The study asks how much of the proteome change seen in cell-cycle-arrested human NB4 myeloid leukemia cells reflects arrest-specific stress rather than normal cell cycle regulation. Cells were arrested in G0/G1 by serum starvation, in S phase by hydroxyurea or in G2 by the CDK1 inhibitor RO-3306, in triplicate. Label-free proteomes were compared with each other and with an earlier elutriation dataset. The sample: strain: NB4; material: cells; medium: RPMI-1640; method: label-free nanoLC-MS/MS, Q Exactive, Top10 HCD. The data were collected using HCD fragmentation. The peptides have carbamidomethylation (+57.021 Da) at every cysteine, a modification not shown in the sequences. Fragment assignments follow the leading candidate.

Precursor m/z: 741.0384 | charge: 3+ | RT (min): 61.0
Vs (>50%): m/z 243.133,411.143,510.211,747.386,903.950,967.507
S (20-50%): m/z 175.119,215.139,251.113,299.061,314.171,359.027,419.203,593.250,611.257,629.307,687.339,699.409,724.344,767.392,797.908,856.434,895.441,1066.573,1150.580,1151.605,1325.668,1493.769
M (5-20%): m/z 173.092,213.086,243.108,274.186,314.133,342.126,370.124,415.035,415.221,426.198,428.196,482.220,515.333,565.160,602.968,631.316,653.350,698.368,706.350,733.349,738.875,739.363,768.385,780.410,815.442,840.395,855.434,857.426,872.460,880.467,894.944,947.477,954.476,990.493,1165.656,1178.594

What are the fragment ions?
175.12 y1+, 274.19 y2+, 653.35 y6+, 767.39 y7+, 880.47 y8+, 967.51 y9+, 1066.57 y10+, 1165.66 y11+, 1325.67 y12+, 1493.77 y14+, 747.39 y14++, 797.91 y15++, 855.43 y16++, 903.95 y17++, 954.48 y18++, 243.13 b2+, 314.17 b3+, 415.22 b4+, 738.88 y14-NH3++, 894.94 y17-H2O++, 895.44 y17-NH3++, 215.14 a2+, 173.09 internal AT, 213.09 internal PD, 314.13 internal TPD, 428.20 internal PACV

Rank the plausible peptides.
LEATPDTPACVVSLNGNHAVR, probability 0.99

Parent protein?
ATP-dependent 6-phosphofructokinase, platelet type (PFKP, Q01813), residues 334 to 354.

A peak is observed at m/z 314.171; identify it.
m/z 314.171 is b3+: the first 3 residues (LEA), charge 1+.

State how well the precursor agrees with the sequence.
The m/z should be 741.0392 in theory, so the error is -1.1 ppm.